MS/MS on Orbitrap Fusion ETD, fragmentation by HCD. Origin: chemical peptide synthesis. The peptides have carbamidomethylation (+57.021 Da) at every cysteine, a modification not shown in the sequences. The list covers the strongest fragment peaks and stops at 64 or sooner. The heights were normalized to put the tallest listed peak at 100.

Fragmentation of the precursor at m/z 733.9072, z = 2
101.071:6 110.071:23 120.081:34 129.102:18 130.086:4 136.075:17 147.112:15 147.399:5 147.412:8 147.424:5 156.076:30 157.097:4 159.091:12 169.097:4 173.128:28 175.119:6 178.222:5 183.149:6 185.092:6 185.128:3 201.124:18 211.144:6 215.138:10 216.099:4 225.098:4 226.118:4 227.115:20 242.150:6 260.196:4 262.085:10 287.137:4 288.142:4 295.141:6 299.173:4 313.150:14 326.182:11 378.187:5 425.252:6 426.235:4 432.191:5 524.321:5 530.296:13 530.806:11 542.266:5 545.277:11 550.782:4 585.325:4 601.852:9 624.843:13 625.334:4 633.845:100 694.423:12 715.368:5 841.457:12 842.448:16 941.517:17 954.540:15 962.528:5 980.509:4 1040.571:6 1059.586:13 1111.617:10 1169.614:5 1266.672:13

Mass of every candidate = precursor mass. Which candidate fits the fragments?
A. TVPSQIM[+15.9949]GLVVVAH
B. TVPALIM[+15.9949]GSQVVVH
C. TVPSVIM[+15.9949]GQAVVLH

Candidate A.

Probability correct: 0.99
Peak annotations:
y12++: 633.85
y1+: 156.08
a2+: 173.13
immonium H: 110.07
y2+: 227.12
b2+: 201.12
y9+: 954.54
int PSQ: 313.15
y12+: 1266.67
y12-H2O++: 624.84
y7+: 694.42
y8+: 841.46
y3+: 326.18
y12-CH4SO++: 601.85
immonium Q: 101.07
int PSQ-H2O: 295.14
y4+: 425.25
int PS: 185.09
int QI: 242.15
y11+: 1169.61
y5+: 524.32
int PSQI: 426.24
y12-NH3++: 625.33
y11++: 585.33
int PS-CO: 157.10
int SQ: 216.10